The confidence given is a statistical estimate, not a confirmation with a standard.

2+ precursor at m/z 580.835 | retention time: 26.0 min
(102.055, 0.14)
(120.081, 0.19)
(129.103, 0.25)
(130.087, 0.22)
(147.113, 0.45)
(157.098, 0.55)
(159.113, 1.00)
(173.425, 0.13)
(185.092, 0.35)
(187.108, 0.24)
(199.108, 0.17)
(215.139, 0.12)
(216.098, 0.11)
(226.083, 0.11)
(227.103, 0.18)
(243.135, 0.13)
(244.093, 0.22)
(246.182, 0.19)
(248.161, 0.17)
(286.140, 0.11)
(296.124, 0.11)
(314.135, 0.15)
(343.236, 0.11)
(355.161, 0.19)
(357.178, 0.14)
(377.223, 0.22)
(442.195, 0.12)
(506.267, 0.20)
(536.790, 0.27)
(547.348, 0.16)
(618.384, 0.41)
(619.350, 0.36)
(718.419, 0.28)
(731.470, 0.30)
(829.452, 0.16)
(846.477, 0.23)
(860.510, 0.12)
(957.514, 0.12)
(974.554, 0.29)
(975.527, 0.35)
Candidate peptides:
1. SVNELASLVTK (prob. 90%)
PTMs: none; Explained intensity: 42%; Backbone bonds with an ion: 7 of 10; Peptide ends: one end was not made by the enzyme; Residues the ladder does not order: S1-V2, S7-V9
Fragment annotation: 102.055 (imm E), 129.103 (y1-H2O), 130.087 (y1-NH3), 147.113 (y1), 159.113 (a2), 187.108 (b2), 248.161 (y2), 357.178 (internal NEL), 547.348 (y5), 618.384 (y6), 731.470 (y7), 860.510 (y8), 974.554 (y9)

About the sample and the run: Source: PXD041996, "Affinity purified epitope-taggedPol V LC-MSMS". This one is from Arabidopsis thaliana. The sample: strain: T87 cell line; material: cultured cells; genotype: stably expressing 3xFLAG-10xHis-NRPE1 and GFP; extract: anti-FLAG affinity purified Pol V complex; medium: JPL3 medium. Proteins were subjected to digestion with trypsin. MS/MS on Q Exactive, fragmentation by HCD.